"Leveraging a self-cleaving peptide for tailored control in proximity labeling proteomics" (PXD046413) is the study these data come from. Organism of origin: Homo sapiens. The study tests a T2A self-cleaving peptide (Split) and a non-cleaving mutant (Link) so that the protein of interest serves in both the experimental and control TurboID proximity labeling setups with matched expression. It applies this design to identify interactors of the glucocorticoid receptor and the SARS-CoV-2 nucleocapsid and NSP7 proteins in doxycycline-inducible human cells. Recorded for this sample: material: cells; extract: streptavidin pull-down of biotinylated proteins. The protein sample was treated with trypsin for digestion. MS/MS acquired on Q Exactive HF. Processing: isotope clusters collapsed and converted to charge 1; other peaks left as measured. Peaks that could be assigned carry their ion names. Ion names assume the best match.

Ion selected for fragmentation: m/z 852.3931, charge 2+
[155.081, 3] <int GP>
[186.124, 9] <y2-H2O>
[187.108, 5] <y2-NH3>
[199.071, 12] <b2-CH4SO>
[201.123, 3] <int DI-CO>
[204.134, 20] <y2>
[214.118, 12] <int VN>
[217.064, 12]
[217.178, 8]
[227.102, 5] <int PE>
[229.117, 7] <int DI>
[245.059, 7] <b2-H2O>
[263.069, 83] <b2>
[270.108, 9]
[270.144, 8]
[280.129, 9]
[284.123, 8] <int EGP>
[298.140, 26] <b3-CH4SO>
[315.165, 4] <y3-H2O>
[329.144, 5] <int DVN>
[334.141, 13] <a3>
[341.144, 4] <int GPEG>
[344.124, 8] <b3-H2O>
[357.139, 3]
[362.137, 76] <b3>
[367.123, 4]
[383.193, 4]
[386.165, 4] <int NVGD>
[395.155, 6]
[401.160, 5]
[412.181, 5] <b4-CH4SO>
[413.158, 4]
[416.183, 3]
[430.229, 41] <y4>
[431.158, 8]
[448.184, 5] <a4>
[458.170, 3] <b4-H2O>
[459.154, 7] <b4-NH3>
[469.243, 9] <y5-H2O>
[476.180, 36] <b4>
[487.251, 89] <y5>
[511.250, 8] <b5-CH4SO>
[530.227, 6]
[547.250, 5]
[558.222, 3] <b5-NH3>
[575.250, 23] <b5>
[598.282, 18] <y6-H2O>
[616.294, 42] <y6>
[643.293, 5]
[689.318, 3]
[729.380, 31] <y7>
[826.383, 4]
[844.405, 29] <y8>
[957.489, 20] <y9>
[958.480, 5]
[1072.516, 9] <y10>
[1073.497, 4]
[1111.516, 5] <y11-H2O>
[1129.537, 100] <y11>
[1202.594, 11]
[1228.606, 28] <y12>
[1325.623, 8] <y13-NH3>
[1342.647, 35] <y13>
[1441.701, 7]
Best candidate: M(ox)DVNVGDIDIEGPEGK
Probability correct: 99%
Formula: C70H114N18O29S | Error: -0.2 ppm | Backbone bonds with an ion: 12 of 15 | From protein: Neuroblast differentiation-associated protein AHNAK (AHNAK, Q09666) | Location: 1620-1635